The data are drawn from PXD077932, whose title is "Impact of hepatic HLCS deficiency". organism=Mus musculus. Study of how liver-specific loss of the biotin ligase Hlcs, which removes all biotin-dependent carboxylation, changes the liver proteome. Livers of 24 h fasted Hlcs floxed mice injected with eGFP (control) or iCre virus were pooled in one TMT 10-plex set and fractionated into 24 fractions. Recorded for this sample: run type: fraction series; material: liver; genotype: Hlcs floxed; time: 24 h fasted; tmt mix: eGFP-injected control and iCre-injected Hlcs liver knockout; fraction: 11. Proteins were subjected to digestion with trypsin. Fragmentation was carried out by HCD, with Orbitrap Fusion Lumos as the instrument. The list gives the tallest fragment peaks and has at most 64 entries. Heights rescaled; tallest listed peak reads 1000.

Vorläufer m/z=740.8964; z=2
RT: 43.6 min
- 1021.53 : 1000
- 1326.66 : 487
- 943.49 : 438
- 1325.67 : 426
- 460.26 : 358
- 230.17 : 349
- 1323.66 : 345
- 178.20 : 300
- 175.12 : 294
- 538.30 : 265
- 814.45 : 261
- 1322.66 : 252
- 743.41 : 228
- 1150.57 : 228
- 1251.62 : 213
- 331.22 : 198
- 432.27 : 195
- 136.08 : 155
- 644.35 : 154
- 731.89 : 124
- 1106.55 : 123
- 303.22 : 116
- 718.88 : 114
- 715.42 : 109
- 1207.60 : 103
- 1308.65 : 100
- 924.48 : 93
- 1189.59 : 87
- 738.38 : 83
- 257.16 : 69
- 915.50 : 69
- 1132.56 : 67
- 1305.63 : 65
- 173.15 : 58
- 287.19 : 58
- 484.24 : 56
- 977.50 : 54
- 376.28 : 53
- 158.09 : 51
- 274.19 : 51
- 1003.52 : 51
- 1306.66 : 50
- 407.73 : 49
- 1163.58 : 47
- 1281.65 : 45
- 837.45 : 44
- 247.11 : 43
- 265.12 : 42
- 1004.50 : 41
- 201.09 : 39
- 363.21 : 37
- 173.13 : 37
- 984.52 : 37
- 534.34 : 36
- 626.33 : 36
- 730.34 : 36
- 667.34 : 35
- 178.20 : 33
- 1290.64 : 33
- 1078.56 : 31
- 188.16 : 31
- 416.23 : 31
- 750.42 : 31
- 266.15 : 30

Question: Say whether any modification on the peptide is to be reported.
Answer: Yes - a TMT 6/10/11-plex tag on the N-terminus.

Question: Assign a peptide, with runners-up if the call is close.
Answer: [TMT6plex]-TEPSVAEYTVR, near certain

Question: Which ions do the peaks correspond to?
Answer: 175.12 -> y1, 274.19 -> y2, 538.30 -> y4, 667.34 -> y5, 738.38 -> y6, 837.45 -> y7, 924.48 -> y8, 1021.53 -> y9, 1150.57 -> y10, 331.22 -> b1, 460.26 -> b2, 644.35 -> b4, 743.41 -> b5, 814.45 -> b6, 943.49 -> b7, 1106.55 -> b8, 1207.60 -> b9, 158.09 -> y1-NH3, 257.16 -> y2-NH3, 1003.52 -> y9-H2O, 1004.50 -> y9-NH3, 1132.56 -> y10-H2O, 626.33 -> b4-H2O, 1189.59 -> b9-H2O, 303.22 -> a1, 432.27 -> a2, 715.42 -> a5, 915.50 -> a7, 1078.56 -> a8, 731.89 -> precursor-H2O^2, 201.09 -> internal AE, 247.11 -> internal YT-H2O, 265.12 -> internal YT, 484.24 -> internal PSVAE, 136.08 -> immonium Y, 230.17 -> cleaved tag

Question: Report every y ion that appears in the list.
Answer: y1, y2, y4, y5, y6, y7, y8, y9 and y10.